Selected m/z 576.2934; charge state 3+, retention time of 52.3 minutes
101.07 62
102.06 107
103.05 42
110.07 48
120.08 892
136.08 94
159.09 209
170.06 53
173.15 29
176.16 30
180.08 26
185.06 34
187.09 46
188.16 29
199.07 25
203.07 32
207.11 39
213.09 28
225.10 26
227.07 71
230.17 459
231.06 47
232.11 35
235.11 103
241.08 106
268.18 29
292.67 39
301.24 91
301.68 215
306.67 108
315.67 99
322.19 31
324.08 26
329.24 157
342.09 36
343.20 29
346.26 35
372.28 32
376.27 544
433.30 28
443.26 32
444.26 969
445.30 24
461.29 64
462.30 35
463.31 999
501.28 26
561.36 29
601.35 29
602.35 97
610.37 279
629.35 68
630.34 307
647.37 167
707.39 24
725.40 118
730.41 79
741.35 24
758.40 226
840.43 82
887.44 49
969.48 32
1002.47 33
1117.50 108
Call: (+229.16)-VDWQEN(+0.98)DFSK(+229.16)
Conf.: firm
PTMs: a TMT 6/10/11-plex tag on the N-terminus, deamidation on N6 and a TMT 6/10/11-plex tag on K10 | Calculated monoisotopic mass: 1725.8616 Da | Mass error: -1.8 ppm | Bonds covered: 9 of 9 | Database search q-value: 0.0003 | Protein match: Acetyl-CoA carboxylase 1 (Acaca, Q5SWU9) | Organism: Mus musculus | Neutral mass: 1725.858 Da | Order not shown by the fragments: none
Explained peaks:
101.07 62 immonium Q
102.06 107 immonium E
103.05 42 unassigned
110.07 48 unassigned
120.08 892 immonium F
136.08 94 unassigned
159.09 209 immonium W
170.06 53 unassigned
173.15 29 unassigned
176.16 30 unassigned
180.08 26 unassigned
185.06 34 unassigned
187.09 46 unassigned
188.16 29 unassigned
199.07 25 unassigned
203.07 32 internal N(+0.98)D-28
207.11 39 internal FS-28
213.09 28 unassigned
225.10 26 unassigned
227.07 71 unassigned
230.17 459 cleaved tag
231.06 47 internal N(+0.98)D
232.11 35 unassigned
235.11 103 internal FS
241.08 106 unassigned
268.18 29 unassigned
292.67 39 unassigned
301.24 91 a(1)
301.68 215 unassigned
306.67 108 unassigned
315.67 99 unassigned
322.19 31 unassigned
324.08 26 unassigned
329.24 157 b(1)
342.09 36 unassigned
343.20 29 unassigned
346.26 35 unassigned
372.28 32 unassigned
376.27 544 y(1)
433.30 28 unassigned
443.26 32 unassigned
444.26 969 b(2)
445.30 24 y(2)-18
461.29 64 unassigned
462.30 35 unassigned
463.31 999 y(2)
501.28 26 unassigned
561.36 29 unassigned
601.35 29 unassigned
602.35 97 a(3)
610.37 279 y(3)
629.35 68 unassigned
630.34 307 b(3)
647.37 167 unassigned
707.39 24 y(4)-18
725.40 118 y(4)
730.41 79 a(4)
741.35 24 unassigned
758.40 226 b(4)
840.43 82 y(5)
887.44 49 b(5)
969.48 32 y(6)
1002.47 33 b(6)
1117.50 108 b(7)

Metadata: The origin of the sample is Mus musculus. Experimental condition: material: CD4+ T cell blasts; extract: streptavidin affinity purification; mixed: p110δ-AviTag vs control pull-down, unstimulated vs TCR-stimulated. Protease: trypsin. Instrument and fragmentation method: Q Exactive Plus, HCD.